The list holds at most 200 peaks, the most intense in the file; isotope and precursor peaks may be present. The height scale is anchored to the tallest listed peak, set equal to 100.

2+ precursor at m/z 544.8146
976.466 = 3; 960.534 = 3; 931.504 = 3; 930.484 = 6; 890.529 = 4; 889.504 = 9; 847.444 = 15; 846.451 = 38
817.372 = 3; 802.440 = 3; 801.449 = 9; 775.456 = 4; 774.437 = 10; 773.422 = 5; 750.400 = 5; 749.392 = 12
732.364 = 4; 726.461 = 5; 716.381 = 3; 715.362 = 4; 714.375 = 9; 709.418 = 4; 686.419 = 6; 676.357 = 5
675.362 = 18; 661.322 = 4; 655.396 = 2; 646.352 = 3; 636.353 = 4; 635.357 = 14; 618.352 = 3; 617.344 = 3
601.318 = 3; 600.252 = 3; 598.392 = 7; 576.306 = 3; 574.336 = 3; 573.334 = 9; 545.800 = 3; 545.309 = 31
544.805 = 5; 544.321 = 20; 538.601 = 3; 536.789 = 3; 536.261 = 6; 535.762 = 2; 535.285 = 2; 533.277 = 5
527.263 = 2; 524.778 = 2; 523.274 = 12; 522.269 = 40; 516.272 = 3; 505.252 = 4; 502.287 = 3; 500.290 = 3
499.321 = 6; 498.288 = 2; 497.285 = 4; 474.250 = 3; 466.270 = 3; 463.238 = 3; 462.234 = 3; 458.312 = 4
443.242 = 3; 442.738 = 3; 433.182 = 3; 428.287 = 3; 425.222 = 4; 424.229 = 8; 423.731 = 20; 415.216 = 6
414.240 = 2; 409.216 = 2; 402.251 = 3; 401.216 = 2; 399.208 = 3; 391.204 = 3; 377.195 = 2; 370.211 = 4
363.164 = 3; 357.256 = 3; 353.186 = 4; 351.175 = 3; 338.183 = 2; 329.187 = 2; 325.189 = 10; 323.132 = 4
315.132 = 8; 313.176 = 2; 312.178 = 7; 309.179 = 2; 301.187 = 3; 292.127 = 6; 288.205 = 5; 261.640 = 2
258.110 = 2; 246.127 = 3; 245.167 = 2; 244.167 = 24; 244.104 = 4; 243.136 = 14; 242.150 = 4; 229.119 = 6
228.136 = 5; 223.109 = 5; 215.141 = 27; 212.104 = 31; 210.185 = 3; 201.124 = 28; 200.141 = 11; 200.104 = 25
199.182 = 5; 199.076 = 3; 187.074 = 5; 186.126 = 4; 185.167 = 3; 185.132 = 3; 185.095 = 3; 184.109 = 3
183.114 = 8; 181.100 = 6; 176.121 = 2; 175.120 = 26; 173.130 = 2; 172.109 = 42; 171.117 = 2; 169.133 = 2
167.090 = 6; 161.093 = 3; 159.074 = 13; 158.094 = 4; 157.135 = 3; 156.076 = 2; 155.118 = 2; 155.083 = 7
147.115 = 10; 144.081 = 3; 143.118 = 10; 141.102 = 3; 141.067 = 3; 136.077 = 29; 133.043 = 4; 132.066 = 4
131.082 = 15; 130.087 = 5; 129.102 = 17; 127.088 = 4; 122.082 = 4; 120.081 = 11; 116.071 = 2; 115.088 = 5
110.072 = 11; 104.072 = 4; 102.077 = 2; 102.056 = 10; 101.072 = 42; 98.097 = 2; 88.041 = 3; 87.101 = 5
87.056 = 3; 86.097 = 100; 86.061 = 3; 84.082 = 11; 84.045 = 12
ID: (cam)-AAYQVAALPK
ID confidence: 65%
Observed mass: 1087.615 Da
Fragment matches: 147.12 = y1, 244.17 = y2, 428.29 = y4, 499.32 = y5, 598.39 = y6, 726.46 = y7, 889.50 = y8, 960.53 = y9, 200.10 = b2, 363.16 = b3, 661.32 = b6, 732.36 = b7, 129.10 = y1-H2O, 130.09 = y1-NH3, 709.42 = y7-NH3, 101.07 = a1, 172.11 = a2, 544.81 = precursor++, 242.15 = int. VAA, 462.23 = int. AYQV, 84.05 = Imm-Q-NH3, 84.08 = Imm-K-NH3, 86.10 = Imm-L/I, 136.08 = Imm-Y, 87.10 = Imm-L/I isotope

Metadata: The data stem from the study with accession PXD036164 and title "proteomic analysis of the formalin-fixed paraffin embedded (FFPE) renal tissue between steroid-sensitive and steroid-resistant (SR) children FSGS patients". Taxon: Homo sapiens. Pediatric focal segmental glomerulosclerosis patients were compared by steroid response to find proteins and pathways linked to steroid resistance. Formalin-fixed paraffin-embedded renal biopsies from steroid-sensitive and steroid-resistant patients were profiled by label-free LC-MS/MS proteomics. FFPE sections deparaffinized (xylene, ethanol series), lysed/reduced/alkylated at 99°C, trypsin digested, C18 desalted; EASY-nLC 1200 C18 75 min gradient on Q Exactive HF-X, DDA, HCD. Sample details: material: kidney biopsy, formalin-fixed paraffin-embedded; clinical group: focal segmental glomerulosclerosis (children). The sample was digested using trypsin. Fragmentation technique: HCD.